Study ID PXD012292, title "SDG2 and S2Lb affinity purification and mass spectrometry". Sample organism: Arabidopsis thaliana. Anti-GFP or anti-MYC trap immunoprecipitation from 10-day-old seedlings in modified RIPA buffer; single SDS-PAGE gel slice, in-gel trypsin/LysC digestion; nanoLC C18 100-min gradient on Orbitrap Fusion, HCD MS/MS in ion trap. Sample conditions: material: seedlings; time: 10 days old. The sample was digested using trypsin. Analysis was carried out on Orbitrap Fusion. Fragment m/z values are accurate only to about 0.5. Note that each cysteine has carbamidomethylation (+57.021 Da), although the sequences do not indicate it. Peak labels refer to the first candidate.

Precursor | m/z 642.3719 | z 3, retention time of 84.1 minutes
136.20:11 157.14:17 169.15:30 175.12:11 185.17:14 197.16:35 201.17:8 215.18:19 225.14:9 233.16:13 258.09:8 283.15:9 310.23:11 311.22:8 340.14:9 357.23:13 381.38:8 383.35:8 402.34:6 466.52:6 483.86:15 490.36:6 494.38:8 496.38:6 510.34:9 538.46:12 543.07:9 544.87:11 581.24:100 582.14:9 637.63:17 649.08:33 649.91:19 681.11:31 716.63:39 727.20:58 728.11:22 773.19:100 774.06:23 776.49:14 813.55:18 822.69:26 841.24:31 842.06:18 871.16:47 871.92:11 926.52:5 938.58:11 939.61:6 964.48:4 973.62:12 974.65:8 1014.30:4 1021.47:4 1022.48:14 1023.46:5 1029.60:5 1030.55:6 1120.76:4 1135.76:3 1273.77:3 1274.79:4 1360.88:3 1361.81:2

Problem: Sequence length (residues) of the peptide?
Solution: Number of residues: 17.

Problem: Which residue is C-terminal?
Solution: Arginine (R)

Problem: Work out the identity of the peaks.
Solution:
| m/z | ion |
|---|---|
| 136.20 | imm(Y) |
| 157.14 | a2 or y1-18 |
| 175.12 | y1 |
| 185.17 | b2 |
| 258.09 | y4^2 |
| 283.15 | b6^2 |
| 381.38 | b4 |
| 538.46 | y8^2 |
| 581.24 | y15^3 |
| 637.63 | y10^2 |
| 681.11 | y11^2 |
| 716.63 | y12^2 |
| 773.19 | y13^2 |
| 813.55 | y14-18^2 |
| 822.69 | y14^2 |
| 871.16 | y15^2 |
| 938.58 | y7 |
| 939.61 | y7 M+1 |
| 1273.77 | y10 |
| 1360.88 | y11 |
| 1361.81 | y11 M+1 |

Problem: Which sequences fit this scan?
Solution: ALPVIASPTHYLFQIVR
Probability: 99%

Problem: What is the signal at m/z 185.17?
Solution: At m/z 185.17 the ion is b2, which denotes the first 2 residues (AL), charge 1+.

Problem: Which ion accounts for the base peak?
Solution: m/z 581.24 is y15^3: the last 15 residues (PVIASPTHYLFQIVR), charge 3+.